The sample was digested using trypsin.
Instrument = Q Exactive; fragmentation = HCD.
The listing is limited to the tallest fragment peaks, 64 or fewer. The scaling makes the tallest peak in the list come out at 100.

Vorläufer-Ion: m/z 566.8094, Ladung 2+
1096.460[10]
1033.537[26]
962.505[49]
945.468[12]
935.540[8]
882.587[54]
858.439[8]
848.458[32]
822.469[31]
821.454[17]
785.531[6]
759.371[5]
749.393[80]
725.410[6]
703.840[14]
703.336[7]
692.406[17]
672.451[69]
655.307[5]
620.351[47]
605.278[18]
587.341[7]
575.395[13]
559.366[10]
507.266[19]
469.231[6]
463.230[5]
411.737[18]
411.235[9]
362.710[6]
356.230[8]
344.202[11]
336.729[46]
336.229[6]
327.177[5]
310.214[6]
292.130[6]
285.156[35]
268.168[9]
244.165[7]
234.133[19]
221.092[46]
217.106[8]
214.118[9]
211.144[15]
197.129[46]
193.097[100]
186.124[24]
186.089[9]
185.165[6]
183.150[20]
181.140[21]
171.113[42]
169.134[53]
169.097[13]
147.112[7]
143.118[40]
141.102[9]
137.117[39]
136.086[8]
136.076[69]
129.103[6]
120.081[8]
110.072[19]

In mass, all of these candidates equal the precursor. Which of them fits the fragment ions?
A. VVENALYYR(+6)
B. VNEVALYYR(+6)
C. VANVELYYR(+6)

C, sequence VANVELYYR(+6).

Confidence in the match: almost certain
Peak identities: [(136.076, "imm(Y)"), (143.118, "a2"), (171.113, "b2"), (181.140, "y1"), (285.156, "b3"), (327.177, "y2-NH3"), (344.202, "y2"), (507.266, "y3"), (620.351, "y4"), (749.393, "y5"), (848.458, "y6"), (962.505, "y7"), (1033.537, "y8")]